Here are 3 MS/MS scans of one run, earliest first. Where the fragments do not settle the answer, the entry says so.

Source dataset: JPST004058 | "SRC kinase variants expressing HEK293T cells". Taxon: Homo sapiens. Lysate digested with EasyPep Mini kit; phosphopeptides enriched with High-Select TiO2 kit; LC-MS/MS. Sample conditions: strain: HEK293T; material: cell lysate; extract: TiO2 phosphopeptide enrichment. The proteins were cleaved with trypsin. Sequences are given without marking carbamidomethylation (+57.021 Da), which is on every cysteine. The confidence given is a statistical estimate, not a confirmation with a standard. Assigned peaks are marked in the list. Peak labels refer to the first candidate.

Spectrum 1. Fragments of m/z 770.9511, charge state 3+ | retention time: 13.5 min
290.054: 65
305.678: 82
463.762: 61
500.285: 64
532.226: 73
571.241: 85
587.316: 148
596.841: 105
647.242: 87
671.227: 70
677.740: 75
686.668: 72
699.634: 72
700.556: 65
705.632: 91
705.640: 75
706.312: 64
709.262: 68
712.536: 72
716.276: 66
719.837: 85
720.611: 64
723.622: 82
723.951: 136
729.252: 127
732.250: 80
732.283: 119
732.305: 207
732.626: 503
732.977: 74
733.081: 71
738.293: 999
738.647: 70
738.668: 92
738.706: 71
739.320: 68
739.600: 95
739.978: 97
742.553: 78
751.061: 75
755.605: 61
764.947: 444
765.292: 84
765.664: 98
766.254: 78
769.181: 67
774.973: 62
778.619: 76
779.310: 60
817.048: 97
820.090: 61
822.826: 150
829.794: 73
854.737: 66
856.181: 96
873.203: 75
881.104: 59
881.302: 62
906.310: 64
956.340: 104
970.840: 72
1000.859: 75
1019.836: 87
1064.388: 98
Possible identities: no confident match

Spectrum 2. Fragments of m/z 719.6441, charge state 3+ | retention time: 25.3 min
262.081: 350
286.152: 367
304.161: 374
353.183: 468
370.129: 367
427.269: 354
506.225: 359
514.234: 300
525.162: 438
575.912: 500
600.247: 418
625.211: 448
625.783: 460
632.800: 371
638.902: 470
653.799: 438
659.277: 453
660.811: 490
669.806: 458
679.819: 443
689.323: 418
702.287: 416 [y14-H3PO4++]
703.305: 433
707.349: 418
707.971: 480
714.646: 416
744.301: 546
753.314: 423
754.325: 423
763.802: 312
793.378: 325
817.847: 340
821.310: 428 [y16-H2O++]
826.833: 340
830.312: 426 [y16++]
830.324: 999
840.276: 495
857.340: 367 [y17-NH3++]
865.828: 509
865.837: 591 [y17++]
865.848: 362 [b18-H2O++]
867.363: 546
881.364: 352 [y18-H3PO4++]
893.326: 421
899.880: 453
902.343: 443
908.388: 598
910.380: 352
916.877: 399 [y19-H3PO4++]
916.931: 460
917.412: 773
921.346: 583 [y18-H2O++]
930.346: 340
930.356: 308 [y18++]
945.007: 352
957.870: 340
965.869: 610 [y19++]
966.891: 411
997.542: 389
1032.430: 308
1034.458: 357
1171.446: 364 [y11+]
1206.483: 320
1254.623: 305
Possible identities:
1. LLAEAGTSQDGGDAGTS(ph)HDFK	50%
2. LLAEAGTSQDGGDAGT(ph)SHDFK	20%
3. LLAEAGTS(ph)QDGGDAGTSHDFK	15%
Organism: Homo sapiens

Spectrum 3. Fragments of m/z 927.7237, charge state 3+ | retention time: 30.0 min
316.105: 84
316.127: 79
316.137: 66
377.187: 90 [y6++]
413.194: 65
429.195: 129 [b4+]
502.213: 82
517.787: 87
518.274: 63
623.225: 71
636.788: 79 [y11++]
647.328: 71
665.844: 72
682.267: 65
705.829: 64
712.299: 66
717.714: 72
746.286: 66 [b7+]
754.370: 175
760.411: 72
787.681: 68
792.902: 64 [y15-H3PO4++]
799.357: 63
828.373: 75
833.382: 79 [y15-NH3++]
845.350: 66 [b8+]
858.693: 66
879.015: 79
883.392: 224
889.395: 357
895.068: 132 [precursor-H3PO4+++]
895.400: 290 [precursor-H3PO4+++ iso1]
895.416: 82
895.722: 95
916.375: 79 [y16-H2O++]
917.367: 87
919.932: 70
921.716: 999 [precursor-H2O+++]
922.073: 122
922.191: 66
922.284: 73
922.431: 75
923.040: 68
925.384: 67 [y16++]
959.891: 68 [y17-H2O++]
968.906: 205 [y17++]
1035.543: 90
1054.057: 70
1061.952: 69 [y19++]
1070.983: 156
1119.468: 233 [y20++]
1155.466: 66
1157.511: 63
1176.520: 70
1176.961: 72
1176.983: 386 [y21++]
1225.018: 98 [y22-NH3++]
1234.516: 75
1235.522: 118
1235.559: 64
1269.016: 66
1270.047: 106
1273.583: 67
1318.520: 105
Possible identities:
1. EDALDDSVSS(ph)SSVHAS(ph)PLASS(ph)PVRK	20%
2. EDALDDSVSSSS(ph)VHAS(ph)PLASS(ph)PVRK	10%
3. EDALDDSVSS(ph)SSVHAS(ph)PLAS(ph)SPVRK	5%
4. EDALDDSVSSSSVHAS(ph)PLAS(ph)S(ph)PVRK	5%